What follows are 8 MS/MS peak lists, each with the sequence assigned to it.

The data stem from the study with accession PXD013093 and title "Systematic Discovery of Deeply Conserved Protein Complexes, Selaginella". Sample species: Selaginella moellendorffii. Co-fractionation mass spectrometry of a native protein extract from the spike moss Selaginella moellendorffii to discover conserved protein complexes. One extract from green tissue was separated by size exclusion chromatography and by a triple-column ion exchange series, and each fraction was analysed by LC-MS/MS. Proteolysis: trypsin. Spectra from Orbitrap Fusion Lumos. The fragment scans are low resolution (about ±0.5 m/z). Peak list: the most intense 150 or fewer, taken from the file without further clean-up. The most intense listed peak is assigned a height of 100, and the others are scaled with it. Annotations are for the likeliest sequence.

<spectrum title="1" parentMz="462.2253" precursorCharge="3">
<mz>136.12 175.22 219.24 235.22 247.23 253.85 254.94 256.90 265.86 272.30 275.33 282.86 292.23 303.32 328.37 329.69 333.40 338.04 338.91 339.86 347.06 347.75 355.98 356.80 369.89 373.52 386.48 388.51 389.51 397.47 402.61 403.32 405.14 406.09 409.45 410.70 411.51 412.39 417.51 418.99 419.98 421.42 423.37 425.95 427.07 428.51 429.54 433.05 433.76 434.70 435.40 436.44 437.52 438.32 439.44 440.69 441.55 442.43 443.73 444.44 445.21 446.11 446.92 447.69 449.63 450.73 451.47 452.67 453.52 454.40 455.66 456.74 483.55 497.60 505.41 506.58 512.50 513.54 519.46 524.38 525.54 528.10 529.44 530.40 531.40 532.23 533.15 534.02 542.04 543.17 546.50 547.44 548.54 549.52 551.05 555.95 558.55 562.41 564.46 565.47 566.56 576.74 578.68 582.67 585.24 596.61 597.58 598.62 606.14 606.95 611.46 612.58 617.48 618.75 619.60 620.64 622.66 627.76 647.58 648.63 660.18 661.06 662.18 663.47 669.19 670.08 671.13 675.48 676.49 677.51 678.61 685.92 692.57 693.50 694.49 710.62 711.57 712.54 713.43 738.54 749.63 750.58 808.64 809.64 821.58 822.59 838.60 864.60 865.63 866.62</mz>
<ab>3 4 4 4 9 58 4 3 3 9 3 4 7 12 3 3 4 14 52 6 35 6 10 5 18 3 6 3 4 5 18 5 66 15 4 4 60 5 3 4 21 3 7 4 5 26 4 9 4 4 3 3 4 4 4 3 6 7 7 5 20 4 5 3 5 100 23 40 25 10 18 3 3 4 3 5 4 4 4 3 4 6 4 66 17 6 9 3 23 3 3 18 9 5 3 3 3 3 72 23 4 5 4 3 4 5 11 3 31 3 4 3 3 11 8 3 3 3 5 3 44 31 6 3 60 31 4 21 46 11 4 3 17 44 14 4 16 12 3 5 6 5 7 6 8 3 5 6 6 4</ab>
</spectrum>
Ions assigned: 175.22 (y1 +R), 303.32 (y2 +Q), 564.46 (y4 +NF), 692.57 (y5 +Q), 347.06 (y5 2+), 428.51 (y6 2+ +Y), 530.40 (b5), 693.50 (b6 +Y), 821.58 (b7 +Q), 411.51 (b7 2+), 542.04 (b9 2+ +NF), 606.14 (b10 2+ +Q), 547.44 (y4-NH3), 675.48 (b6-H2O or y5-NH3), 531.40 (b5 13C), 548.54 (y4-NH3 13C), 565.47 (y4 13C), 694.49 (b6 13C), 822.59 (b7 13C)
Putative peptide: KNDTAYQNFQR (very strong, 98%)
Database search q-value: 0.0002

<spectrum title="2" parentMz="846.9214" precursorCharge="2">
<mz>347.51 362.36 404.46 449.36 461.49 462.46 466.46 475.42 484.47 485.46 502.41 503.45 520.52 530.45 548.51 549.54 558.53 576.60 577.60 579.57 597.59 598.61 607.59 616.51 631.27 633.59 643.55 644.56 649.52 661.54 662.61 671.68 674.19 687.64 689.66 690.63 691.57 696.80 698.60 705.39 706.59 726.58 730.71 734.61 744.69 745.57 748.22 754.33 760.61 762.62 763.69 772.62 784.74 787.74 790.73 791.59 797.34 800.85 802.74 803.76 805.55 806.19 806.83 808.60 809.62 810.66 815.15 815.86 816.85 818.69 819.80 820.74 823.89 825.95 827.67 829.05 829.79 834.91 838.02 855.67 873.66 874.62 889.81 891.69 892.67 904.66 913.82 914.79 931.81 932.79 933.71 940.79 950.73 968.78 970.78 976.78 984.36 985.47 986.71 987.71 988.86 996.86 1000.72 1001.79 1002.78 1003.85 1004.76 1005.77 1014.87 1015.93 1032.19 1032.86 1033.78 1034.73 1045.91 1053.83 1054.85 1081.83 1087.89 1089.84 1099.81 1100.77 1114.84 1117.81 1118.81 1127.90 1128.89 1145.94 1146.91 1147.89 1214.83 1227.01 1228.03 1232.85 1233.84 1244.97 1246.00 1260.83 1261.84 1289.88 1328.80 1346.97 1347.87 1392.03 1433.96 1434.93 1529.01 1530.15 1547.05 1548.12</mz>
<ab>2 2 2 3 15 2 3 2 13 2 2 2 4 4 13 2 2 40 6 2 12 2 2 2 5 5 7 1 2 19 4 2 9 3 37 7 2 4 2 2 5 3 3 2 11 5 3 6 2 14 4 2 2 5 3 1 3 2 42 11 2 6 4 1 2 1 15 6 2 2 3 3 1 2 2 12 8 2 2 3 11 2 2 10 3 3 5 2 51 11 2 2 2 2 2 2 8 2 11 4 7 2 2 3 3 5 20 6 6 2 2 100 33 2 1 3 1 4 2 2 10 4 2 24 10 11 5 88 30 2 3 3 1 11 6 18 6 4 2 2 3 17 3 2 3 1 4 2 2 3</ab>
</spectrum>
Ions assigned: 347.51 (y3 +SLK), 461.49 (y5 +GG), 576.60 (y6 +D), 689.66 (y7 +L), 802.74 (y8 +L), 931.81 (y9 +E), 1032.86 (y10 +T), 1145.94 (y11 +L), 1244.97 (y12 +V), 449.36 (b4), 548.51 (b5 +V), 661.54 (b6 +L), 762.62 (b7 +T), 891.69 (b8 +E), 1004.76 (b9 +L), 1117.81 (b10 +L), 1232.85 (b11 +D), 1289.88 (b12 +G), 1346.97 (b13 +G), 1433.96 (b14 +S), 1547.05 (b15 +L), 558.53 (y6-H2O), 913.82 (y9-H2O), 1014.87 (y10-H2O), 1127.90 (y11-H2O), 1227.01 (y12-H2O), 530.45 (b5-H2O), 643.55 (b6-H2O), 744.69 (b7-H2O), 873.66 (b8-H2O), 986.71 (b9-H2O), 1099.81 (b10-H2O), 1214.83 (b11-H2O), 1328.80 (b13-H2O), 1529.01 (b15-H2O), 520.52 (a5), 633.59 (a6), 734.61 (a7), 462.46 (y5 13C), 549.54 (b5 13C), 577.60 (y6 13C), 644.56 (b6-H2O 13C), 662.61 (b6 13C), 690.63 (y7 13C), 745.57 (b7-H2O 13C), 763.69 (b7 13C), 803.76 (y8 13C), 874.62 (b8-H2O 13C), 892.67 (b8 13C), 932.79 (y9 13C), 987.71 (b9-H2O 13C), 1005.77 (b9 13C), 1015.93 (y10-H2O 13C), 1033.78 (y10 13C), 1100.77 (b10-H2O 13C), 1118.81 (b10 13C), 1146.91 (y11 13C), 1233.84 (b11 13C), 1246.00 (y12 13C), 1347.87 (b13 13C), 1434.93 (b14 13C), 1530.15 (b15-H2O 13C), 1548.12 (b15 13C)
Putative peptide: GEDM(+15.99)VLTELLDGGSLK (very strong, 99%)
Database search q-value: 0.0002

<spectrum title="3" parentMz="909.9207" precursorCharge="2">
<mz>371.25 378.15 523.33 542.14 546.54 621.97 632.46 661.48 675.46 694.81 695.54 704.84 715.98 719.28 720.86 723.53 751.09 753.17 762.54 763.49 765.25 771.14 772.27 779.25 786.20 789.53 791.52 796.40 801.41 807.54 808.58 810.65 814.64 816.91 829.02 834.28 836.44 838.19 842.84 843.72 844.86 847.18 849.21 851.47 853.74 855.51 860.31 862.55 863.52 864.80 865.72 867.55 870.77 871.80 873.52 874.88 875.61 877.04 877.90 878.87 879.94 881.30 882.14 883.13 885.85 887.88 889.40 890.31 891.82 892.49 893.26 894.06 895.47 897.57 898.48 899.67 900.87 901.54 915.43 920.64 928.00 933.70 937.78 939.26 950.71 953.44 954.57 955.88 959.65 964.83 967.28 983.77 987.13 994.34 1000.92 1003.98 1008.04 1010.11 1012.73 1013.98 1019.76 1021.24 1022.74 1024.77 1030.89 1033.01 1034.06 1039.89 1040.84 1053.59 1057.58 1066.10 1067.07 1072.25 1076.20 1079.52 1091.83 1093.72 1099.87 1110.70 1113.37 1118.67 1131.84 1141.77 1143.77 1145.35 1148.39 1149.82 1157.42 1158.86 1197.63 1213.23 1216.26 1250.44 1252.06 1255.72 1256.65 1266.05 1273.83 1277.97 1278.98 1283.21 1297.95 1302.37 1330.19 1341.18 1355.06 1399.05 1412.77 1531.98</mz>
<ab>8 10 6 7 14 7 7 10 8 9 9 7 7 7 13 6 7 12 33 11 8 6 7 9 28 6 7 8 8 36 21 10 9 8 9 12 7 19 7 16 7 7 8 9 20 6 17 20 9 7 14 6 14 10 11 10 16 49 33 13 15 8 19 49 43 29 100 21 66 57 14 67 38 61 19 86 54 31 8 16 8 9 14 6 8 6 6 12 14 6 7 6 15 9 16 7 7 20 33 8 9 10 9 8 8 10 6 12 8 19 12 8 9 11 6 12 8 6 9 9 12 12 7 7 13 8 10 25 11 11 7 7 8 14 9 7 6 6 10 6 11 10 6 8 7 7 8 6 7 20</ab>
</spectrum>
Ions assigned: 546.54 (y4), 661.48 (y5 +D), 762.54 (y6 +T), 899.67 (y7 +H), 1012.73 (y8 +I), 1149.82 (y9 +H), 786.20 (y12 2+ +YEE), 807.54 (b6), 920.64 (b7 +I), 1057.58 (b8 +H), 1273.83 (b10 +TD), 1131.84 (y9-H2O), 523.33 (b4-H2O), 789.53 (b6-H2O), 1255.72 (b10-H2O), 763.49 (y6 13C), 808.58 (b6 13C), 900.87 (y7 13C), 1256.65 (b10-H2O 13C)
Putative peptide: TFYEEHIHTDEEIR (very strong, 99%)
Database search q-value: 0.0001

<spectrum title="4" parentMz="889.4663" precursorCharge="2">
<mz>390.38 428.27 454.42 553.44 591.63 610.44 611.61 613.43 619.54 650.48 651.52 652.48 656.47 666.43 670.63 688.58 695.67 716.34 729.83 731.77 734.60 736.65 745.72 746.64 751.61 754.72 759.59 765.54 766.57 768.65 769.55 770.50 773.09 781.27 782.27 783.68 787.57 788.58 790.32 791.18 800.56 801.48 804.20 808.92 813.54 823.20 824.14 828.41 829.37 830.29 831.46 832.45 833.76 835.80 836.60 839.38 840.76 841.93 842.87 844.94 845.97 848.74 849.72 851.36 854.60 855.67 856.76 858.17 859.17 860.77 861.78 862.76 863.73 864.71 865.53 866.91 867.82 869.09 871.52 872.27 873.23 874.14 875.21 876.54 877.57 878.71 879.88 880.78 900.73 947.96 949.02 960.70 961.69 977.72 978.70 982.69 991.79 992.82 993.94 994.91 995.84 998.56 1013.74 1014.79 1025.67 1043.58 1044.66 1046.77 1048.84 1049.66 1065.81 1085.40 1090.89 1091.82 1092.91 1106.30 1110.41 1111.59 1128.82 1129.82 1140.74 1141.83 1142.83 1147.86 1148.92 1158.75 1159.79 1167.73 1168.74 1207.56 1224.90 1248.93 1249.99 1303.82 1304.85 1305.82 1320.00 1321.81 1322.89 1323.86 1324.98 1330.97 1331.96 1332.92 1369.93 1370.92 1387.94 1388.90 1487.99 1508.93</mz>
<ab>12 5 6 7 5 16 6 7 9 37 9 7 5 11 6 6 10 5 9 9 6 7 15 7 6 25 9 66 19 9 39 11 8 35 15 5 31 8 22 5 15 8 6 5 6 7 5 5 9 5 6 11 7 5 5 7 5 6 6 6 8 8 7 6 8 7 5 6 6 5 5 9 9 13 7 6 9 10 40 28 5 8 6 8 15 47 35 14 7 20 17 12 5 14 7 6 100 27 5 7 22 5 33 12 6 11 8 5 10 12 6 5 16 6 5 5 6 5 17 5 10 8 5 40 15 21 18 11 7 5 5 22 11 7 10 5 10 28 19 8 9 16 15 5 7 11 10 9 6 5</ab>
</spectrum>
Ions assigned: 454.42 (y4), 553.44 (y5 +V), 650.48 (y6 +P), 765.54 (y7 +D), 878.71 (y8 +L), 991.79 (y9 +I), 1090.89 (y10 +V), 1147.86 (y11 +G), 1248.93 (y12 +T), 1320.00 (y13 +A), 768.65 (y15 2+ +SE), 688.58 (b7), 787.57 (b8 +V), 900.73 (b9 +I), 1013.74 (b10 +L), 1128.82 (b11 +D), 1324.98 (b13 +PV), 1487.99 (b14 +Y), 613.43 (b6-H2O), 769.55 (b8-H2O), 759.59 (a8 or y15-H2O 2+), 651.52 (y6 13C), 766.57 (y7 13C), 770.50 (b8-H2O 13C), 788.58 (b8 13C), 992.82 (y9 13C), 1014.79 (b10 13C), 1091.82 (y10 13C), 1148.92 (y11 13C), 1249.99 (y12 13C)
Putative peptide: EISEATGVILDPVYSGK (very strong, 99%)
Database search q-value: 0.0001

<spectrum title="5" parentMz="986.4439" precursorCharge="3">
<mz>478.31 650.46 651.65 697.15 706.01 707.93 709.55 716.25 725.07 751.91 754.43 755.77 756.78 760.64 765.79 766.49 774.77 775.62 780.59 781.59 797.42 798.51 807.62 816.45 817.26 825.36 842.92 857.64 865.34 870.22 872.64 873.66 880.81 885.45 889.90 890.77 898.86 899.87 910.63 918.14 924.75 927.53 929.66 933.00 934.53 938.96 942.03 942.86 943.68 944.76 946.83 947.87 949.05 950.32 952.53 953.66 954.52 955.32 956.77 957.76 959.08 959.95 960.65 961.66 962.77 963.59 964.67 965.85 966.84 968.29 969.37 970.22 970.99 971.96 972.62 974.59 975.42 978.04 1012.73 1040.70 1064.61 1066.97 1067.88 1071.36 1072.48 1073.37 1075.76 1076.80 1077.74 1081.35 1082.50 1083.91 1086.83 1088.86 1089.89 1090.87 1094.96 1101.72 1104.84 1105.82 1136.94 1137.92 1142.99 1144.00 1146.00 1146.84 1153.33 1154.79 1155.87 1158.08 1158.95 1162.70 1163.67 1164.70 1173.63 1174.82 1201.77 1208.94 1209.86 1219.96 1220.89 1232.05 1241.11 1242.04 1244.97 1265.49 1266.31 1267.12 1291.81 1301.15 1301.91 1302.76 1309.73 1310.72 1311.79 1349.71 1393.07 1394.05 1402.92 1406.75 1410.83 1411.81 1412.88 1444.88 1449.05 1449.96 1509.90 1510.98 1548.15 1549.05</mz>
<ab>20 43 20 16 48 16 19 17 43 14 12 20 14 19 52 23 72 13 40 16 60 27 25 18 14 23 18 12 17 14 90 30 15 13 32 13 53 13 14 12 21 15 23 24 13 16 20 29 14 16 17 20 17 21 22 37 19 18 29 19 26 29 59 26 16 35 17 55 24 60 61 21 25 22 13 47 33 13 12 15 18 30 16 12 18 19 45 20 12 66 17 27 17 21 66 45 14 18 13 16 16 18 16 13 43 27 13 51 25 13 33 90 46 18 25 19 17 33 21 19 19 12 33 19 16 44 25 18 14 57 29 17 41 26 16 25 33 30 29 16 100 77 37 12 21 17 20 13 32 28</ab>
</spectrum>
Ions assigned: 478.31 (y4), 650.46 (y6 +GD), 797.42 (y7 +F), 960.65 (y8 +Y), 1075.76 (y9 +D), 1162.70 (y10 +S), 1309.73 (y11 +M(+15.99)), 1410.83 (y12 +T), 1509.90 (y13 +V), 870.22 (y15 2+ +TQ), 1012.73 (y18 2+ +GLD), 1089.89 (y20 2+ +PG), 1208.94 (y22 2+ +TH), 1265.49 (y23 2+ +L), 780.59 (b8), 1104.84 (b12), 1219.96 (b13 +D), 1449.05 (b15 +TQ), 725.07 (b15 2+), 1548.15 (b16 +V), 774.77 (b16 2+), 825.36 (b17 2+ +T), 898.86 (b18 2+ +M(+15.99)), 1081.35 (b21 2+ +SDY), 1154.79 (b22 2+ +F), 1086.83 (b12-H2O), 651.65 (y6 13C), 781.59 (b8 13C), 798.51 (y7 13C), 961.66 (y8 13C), 1076.80 (y9 13C), 1163.67 (y10 13C), 1220.89 (b13 13C), 1310.72 (y11 13C), 1411.81 (y12 13C), 1449.96 (b15 13C), 1510.98 (y13 13C), 1549.05 (b16 13C)
Putative peptide: ATGQALTHPGGLDTQVTM(+15.99)SDYFGDSEDK (very strong, 99%)
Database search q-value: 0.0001

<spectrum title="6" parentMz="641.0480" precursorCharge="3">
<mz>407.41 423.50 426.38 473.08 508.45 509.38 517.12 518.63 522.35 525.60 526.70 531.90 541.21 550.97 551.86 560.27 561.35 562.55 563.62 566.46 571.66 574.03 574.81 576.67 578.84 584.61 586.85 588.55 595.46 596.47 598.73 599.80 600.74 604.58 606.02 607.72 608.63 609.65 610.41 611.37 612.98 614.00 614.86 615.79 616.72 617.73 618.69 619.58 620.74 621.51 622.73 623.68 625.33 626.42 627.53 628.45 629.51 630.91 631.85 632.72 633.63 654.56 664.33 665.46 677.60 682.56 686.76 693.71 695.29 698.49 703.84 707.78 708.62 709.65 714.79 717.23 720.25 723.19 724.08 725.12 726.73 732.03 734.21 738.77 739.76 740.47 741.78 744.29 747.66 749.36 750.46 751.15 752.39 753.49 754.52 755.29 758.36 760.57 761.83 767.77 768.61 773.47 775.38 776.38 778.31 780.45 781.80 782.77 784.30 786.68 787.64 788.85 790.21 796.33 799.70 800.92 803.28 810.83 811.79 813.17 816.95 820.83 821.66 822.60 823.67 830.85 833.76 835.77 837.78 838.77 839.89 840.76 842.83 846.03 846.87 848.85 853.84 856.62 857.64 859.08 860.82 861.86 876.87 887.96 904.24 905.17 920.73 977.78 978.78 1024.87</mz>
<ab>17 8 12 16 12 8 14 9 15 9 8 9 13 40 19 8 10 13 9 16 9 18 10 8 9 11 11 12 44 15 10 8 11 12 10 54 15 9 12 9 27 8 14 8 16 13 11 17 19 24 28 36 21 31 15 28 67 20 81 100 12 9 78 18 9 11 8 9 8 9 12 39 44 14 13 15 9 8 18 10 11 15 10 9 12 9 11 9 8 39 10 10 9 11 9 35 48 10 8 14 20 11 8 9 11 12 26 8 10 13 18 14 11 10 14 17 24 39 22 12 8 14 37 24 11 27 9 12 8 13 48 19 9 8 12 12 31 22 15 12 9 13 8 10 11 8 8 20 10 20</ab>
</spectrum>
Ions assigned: 407.41 (y3 +YPK), 508.45 (y4 +T), 595.46 (y5 +S), 708.62 (y6 +L), 821.66 (y7 +L), 920.73 (y8 +V), 977.78 (y9 +G), 550.97 (b11 2+), 607.72 (b12 2+ +L), 664.33 (b13 2+ +L), 707.78 (b14 2+ +S), 758.36 (b15 2+ +T), 839.89 (b16 2+ +Y), 596.47 (y5 13C), 709.65 (y6 13C), 822.60 (y7 13C), 978.78 (y9 13C)
Putative peptide: KPHILVNAAGVLLSTYPK (very strong, 99%)
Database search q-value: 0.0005

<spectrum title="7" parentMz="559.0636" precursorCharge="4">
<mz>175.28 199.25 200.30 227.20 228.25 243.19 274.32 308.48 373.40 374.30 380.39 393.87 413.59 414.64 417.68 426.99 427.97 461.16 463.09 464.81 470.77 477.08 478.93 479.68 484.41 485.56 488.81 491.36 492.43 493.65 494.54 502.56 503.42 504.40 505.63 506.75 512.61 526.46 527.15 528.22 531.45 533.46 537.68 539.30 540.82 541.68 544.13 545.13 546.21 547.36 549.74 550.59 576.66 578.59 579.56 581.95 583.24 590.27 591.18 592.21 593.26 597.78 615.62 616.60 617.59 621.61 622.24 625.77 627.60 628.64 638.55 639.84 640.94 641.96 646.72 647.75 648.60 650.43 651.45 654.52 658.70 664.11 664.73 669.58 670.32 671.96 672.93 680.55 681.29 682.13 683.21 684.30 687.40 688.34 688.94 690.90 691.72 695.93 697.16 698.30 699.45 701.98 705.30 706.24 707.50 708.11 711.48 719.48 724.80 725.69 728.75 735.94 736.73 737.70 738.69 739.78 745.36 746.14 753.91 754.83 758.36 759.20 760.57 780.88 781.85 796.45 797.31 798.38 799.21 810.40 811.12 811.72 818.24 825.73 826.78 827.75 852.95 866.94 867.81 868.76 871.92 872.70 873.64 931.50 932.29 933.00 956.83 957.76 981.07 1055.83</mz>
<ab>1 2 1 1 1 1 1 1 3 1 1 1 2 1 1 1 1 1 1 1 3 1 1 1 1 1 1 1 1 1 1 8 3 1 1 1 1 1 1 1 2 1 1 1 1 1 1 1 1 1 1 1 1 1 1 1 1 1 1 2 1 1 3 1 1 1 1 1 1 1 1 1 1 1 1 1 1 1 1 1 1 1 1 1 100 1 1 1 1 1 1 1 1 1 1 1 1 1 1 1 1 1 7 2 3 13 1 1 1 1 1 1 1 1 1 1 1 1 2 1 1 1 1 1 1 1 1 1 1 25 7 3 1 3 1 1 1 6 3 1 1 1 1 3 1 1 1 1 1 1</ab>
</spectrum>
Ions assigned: 373.40 (y3 +VVR), 502.56 (y4 +E), 615.62 (y5 +L), 825.73 (y7 +PL), 705.30 (b13 2+), 810.40 (b15 2+ +PL), 866.94 (b16 2+ +L), 374.30 (y3 13C), 503.42 (y4 13C), 616.60 (y5 13C), 826.78 (y7 13C)
Putative peptide: IIGAHFFSPAHVMPLLEVVR (strong, 90%)
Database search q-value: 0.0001

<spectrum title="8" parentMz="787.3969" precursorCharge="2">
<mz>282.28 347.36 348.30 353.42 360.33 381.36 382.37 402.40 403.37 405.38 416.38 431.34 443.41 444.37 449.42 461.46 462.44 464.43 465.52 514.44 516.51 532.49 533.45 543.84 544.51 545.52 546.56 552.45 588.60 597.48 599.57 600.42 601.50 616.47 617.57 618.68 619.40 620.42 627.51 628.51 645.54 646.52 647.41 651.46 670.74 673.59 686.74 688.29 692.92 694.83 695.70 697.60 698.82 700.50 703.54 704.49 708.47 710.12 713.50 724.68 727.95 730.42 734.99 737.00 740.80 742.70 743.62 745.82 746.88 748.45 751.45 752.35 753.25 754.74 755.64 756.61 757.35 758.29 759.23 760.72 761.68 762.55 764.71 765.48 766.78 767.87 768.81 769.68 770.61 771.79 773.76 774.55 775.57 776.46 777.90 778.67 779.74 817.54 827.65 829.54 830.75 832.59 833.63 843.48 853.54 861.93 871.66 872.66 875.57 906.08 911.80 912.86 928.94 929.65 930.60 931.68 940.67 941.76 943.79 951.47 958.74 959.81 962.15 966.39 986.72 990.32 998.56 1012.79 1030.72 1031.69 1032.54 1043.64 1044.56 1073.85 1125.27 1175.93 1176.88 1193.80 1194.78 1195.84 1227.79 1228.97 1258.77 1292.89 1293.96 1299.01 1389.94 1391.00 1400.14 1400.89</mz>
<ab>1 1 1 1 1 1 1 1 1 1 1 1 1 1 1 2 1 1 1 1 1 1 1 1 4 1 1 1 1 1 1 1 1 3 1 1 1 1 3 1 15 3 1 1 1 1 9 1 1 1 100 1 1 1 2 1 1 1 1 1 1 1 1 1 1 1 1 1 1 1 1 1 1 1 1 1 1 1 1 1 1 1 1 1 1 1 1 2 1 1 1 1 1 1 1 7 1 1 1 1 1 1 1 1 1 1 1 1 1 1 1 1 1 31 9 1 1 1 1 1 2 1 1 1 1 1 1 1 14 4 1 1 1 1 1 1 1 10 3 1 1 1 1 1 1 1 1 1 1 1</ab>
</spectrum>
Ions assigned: 616.47 (y6), 929.65 (y9 +PES), 1030.72 (y10 +T), 1193.80 (y11 +Y), 695.70 (y13 2+ +PV), 544.51 (b5), 645.54 (b6 +T), 958.74 (b9 +PES), 686.74 (y13-H2O 2+), 627.51 (b6-H2O), 778.67 (prec-H2O 2+), 545.52 (b5 13C), 617.57 (y6 13C), 628.51 (b6-H2O 13C), 646.52 (b6 13C), 930.60 (y9 13C), 959.81 (b9 13C), 1031.69 (y10 13C), 1194.78 (y11 13C)
Putative peptide: ALPVYTPESPGDATR (very strong, 99%)
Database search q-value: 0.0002